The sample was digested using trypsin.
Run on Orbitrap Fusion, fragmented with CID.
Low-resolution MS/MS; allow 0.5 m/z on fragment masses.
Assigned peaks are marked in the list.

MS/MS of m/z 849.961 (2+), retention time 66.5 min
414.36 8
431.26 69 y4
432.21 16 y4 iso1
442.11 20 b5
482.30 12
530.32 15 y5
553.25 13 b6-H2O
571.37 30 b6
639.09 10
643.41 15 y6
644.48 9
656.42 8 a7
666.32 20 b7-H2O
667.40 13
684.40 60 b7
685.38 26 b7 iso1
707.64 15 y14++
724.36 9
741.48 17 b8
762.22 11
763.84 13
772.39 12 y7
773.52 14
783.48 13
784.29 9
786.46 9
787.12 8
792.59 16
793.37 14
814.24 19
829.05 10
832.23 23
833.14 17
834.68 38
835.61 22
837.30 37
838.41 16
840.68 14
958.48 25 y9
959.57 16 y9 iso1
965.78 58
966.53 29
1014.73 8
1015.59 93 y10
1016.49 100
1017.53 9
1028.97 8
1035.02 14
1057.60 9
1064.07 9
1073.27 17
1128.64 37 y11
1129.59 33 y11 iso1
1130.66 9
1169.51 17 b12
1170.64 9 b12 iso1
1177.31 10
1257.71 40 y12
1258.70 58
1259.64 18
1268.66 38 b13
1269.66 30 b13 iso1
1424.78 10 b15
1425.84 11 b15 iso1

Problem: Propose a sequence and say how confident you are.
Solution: GDLGVEIGDAELVGVQK
Confidence: confident
Lower-ranked matches: none in contention